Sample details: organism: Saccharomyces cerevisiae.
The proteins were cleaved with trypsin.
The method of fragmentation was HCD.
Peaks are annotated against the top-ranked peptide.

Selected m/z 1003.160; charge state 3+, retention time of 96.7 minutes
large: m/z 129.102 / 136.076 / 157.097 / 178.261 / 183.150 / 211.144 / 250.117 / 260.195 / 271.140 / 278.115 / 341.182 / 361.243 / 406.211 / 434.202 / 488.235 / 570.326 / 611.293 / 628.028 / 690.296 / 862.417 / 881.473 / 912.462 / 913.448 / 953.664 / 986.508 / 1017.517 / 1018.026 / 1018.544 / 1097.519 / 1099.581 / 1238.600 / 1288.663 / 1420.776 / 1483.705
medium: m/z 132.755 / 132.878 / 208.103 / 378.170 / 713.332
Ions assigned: 260.195: y2, 361.243: y3, 1483.705: y13, 912.462: y16++, 1017.517: y18++, 157.097: b2, 271.140: b3, 434.202: b4, 129.102: a2, 341.182: internal-PDK, 136.076: imm Y, 1018.026: y18++ isotope
Proposed peptide: GVNYVDYYPLPDKPYM[Oxidation]ITASDDLTIK
Assignment confidence: good, 90%
Modifications: oxidation on M16 | Monoisotopic mass: 3006.4572 Da | Share of listed intensity explained: 44% | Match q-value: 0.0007